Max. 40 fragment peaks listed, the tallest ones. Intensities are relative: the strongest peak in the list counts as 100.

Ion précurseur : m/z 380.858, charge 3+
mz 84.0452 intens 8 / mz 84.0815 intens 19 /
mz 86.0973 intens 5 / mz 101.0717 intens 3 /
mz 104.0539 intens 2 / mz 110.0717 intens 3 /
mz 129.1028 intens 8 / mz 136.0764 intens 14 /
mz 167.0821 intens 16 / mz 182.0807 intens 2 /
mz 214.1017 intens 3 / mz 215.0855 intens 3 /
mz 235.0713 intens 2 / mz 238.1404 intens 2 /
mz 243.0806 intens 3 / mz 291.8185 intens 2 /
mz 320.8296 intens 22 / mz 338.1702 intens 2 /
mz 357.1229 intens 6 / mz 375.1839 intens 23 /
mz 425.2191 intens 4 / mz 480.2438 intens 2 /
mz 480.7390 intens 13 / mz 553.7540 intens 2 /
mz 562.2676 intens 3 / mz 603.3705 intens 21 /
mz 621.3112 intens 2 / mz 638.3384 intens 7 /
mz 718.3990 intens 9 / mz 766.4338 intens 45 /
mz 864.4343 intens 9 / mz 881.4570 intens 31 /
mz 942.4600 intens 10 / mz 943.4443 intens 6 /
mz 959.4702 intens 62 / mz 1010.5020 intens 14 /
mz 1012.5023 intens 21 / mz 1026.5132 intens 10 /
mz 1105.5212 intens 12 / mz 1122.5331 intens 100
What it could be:
  QMDKGRRSY - 99%
Calculated mass: 1139.5506 Da
Share of listed intensity explained: 52%
Backbone bonds with an ion: 6 of 8
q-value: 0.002
Organism: Homo sapiens
Measured neutral mass: 1139.552 Da
Residues whose order the peaks leave open: G5-R6, R7-S8
Assigned peaks:
959.4702: b8
766.4338: y6
881.4570: y7
375.1839: precursor-NH3(3+)
1012.5023: y8
84.0815: immonium K-NH3
136.0764: immonium Y
942.4600: b8-NH3
864.4343: y7-NH3
84.0452: immonium Q-NH3
638.3384: y5
357.1229: b3-H2O
425.2191: y3
243.0806: b2-NH3
101.0717: a1
621.3112: y5-NH3
104.0539: immonium M
182.0807: y1
338.1702: y8(3+)
480.2438: b8(2+)

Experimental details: The biological source of the sample is Homo sapiens. Sample conditions: extract: MHC class I immunoprecipitated peptides. These are peptides measured without any protease digest. The mass spectrometer was orbitrap.